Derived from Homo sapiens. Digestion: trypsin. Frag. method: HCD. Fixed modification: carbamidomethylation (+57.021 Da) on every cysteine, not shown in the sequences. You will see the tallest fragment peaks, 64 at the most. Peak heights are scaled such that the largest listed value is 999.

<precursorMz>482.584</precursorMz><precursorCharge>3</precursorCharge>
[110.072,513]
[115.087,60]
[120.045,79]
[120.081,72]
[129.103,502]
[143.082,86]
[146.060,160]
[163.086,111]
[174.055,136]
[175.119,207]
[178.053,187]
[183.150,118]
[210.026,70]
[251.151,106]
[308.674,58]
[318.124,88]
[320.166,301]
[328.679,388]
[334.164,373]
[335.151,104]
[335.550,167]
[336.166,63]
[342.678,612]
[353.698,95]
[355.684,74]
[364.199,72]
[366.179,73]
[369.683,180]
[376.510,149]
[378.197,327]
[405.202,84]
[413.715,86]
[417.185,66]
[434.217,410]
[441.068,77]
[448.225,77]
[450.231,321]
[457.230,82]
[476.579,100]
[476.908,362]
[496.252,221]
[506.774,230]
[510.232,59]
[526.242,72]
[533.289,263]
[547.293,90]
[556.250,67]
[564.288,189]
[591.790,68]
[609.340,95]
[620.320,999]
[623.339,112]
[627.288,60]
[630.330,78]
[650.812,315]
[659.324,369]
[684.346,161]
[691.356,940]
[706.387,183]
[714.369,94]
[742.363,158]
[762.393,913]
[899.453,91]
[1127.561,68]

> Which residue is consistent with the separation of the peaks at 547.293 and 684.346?
The residue mass of histidine (H) is 137.059, which matches the gap of 137.053.

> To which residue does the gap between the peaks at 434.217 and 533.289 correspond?
The residue matching the gap of 99.072 is valine (V), residue mass 99.068.

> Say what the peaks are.
175.119 [y1+ +R], 335.151 [y2+ +C], 434.217 [y3+ +V], 533.289 [y4+ +V], 620.320 [y5+ +S], 691.356 [y6+ +A], 762.393 [y7+ +A], 899.453 [y8+ +H], 450.231 [y8++], 1127.561 [y10+ +DL], 564.288 [y10++], 659.324 [y11++ +W[Trp->Kynurenin]], 547.293 [b4+], 684.346 [b5+ +H], 342.678 [b5++], 378.197 [b6++ +A], 413.715 [b7++ +A], 457.230 [b8++ +S], 318.124 [y2-NH3+], 650.812 [y11-NH3++], 334.164 [b5-NH3++], 369.683 [b6-NH3++], 405.202 [b7-NH3++], 448.225 [b8-H2O++], 476.579 [p-H2O+++], 476.908 [p-NH3+++], 115.087 [int AA-CO], 143.082 [int AA], 251.151 [int LH], 366.179 [int DLH], 556.250 [int W[Trp->Kynurenin]DLH], 110.072 [H immonium]

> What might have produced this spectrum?
1. KW[Trp->Kynurenin]DLHAASVVCR: fairly confident

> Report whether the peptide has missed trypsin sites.
1, on the C-terminal side of K1.

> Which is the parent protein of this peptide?
Lysyl oxidase homolog 3 (LOXL3, P58215), residues 335 to 346.

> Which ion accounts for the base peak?
The annotation at m/z 620.320 is y5+, which stands for the last 5 residues (SVVCR), charge 1+.